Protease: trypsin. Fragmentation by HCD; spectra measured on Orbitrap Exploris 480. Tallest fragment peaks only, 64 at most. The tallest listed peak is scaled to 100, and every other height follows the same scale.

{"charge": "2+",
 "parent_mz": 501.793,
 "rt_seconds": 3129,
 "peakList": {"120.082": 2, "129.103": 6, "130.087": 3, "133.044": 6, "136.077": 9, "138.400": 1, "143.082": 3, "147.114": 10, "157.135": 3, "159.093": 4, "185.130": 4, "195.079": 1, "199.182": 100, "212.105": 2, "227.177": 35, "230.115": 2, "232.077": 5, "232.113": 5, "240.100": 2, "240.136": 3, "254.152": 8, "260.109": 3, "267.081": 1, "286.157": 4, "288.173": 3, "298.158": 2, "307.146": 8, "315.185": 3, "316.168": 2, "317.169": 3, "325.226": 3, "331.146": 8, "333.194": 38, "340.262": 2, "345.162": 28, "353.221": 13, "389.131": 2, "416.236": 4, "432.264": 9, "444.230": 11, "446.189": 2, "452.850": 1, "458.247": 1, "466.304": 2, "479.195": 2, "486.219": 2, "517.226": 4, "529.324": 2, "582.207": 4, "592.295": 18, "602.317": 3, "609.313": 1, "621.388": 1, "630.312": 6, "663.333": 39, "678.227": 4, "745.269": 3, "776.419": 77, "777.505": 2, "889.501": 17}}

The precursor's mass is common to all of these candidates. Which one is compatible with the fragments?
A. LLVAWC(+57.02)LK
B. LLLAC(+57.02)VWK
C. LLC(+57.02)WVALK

LLLAC(+57.02)VWK (B).

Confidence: very strong, 99%
Identified fragments: 147.114 = y1, 333.194 = y2, 432.264 = y3, 592.295 = y4, 663.333 = y5, 776.419 = y6, 889.501 = y7, 227.177 = b2, 340.262 = b3, 129.103 = y1-H2O, 130.087 = y1-NH3, 315.185 = y2-H2O, 316.168 = y2-NH3, 199.182 = a2, 157.135 = int. LA-CO, 185.130 = int. LA, 232.077 = int. AC(+57.02), 232.113 = int. C(+57.02)V-CO, 260.109 = int. C(+57.02)V, 286.157 = int. VW, 331.146 = int. AC(+57.02)V, 345.162 = int. LAC(+57.02), 444.230 = int. LAC(+57.02)V, 446.189 = int. C(+57.02)VW, 458.247 = int. LLAC(+57.02), 517.226 = int. AC(+57.02)VW, 133.044 = C(cam) immonium, 159.093 = W immonium